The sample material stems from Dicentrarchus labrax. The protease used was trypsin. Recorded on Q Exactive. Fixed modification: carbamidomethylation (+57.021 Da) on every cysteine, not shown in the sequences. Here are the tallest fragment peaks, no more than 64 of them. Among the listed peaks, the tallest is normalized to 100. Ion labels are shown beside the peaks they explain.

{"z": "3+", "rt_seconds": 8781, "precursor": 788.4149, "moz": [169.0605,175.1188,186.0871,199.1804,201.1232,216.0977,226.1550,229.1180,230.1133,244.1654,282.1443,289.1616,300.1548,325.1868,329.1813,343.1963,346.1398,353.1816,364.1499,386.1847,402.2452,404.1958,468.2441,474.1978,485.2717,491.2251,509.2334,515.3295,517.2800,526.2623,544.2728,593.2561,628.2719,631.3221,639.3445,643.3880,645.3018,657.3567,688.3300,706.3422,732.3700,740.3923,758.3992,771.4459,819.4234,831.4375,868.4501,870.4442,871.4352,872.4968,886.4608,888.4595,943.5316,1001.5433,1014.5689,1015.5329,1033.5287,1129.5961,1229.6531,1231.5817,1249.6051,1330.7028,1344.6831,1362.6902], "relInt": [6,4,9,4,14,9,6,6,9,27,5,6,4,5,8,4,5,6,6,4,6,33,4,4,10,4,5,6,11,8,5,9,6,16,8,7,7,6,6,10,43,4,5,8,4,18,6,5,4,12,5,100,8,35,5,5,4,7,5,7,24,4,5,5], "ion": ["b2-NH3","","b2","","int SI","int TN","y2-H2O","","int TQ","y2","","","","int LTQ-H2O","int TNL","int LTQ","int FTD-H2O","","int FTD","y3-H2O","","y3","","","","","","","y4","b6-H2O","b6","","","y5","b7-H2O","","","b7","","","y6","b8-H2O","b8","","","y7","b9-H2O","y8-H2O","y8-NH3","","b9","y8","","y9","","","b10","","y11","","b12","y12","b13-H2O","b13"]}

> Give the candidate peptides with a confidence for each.
1. GQGTSILTQFTDIIGVTNLCPK (high, 99%)
Probable second peptide in the scan: EVAAFAQFGSDLDAATQQLLNR (3+), giving y1 = 175.1188 | b2 = 229.1180 | y2 = 289.1616 | b3 = 300.1548 | y3 = 402.2452 | y4 = 515.3295 | y5 = 643.3880 | y6 = 771.4459 | y7 = 872.4968 | y8 = 943.5316 | y9 = 1014.5689 | y10 = 1129.5961